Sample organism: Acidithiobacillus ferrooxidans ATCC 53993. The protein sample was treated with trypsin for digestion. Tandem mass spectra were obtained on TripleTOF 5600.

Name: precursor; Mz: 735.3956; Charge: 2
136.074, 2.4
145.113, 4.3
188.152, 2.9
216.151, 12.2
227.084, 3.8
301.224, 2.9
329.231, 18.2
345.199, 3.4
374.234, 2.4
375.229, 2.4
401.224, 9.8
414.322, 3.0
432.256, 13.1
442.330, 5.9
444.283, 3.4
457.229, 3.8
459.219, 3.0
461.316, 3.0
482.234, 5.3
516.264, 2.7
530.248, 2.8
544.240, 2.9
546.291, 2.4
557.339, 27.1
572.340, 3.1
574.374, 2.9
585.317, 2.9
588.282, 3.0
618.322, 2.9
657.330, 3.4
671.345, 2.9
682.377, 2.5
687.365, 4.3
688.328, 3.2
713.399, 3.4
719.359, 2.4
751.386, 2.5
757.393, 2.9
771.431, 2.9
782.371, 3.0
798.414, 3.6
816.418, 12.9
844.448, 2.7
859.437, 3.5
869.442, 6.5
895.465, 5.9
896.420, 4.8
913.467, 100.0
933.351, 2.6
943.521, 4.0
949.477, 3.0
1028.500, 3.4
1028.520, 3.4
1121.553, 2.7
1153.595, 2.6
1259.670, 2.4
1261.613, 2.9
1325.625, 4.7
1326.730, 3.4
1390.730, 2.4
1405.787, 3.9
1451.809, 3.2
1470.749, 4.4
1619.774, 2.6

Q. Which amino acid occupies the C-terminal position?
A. Arginine, written R.

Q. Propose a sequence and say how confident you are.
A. (+144.10)-ALLDPPTADVTGR - confident

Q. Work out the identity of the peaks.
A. 188.152 a1; 216.151 b1; 329.231 b2; 414.322 a3; 432.256 y4; 530.248 y5-NH3; 557.339 b4; 618.322 y6; 719.359 y7; 798.414 y8-H2O; 816.418 y8; 895.465 y9-H2O; 913.467 y9; 1028.500 y10

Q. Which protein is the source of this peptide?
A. Squalene--hopene cyclase (shc, A0A2W1KKJ2), residues 448 to 460; it is shared, with other genes numbering 1.

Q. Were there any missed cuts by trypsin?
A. No site was missed.

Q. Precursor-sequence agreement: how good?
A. Compared with the calculated m/z (735.4076), the error amounts to -16.4 ppm.

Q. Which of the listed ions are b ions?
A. b1, b2 and b4.